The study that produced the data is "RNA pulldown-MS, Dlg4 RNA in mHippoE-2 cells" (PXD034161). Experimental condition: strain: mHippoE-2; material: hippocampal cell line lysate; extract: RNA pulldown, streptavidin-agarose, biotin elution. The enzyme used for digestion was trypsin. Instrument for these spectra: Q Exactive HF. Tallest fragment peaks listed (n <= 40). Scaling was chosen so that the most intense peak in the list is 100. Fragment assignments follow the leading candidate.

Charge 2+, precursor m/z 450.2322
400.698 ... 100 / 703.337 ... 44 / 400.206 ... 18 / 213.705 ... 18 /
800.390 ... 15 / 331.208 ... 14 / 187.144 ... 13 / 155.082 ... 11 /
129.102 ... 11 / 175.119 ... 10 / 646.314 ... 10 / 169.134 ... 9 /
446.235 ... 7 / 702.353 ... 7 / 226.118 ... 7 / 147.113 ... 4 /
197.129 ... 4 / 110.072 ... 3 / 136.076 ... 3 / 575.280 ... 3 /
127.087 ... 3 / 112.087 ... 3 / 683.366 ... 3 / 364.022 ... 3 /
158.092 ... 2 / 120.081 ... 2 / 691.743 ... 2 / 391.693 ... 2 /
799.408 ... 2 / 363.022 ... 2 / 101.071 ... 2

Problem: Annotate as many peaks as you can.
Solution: 175.119 (y1 +R) | 646.314 (y6) | 703.337 (y7 +G) | 800.390 (y8 +P) | 400.698 (y8++) | 197.129 (b2 +VP) | 158.092 (y1-NH3) | 391.693 (y8-H2O++) | 169.134 (a2) | 127.087 (PG-CO internal) | 155.082 (PG internal) | 112.087 (R-NH3 immonium)

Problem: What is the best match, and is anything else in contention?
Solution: VPGSSPAER
Assignment confidence: 0.98

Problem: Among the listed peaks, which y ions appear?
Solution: y1, y6, y7 and y8.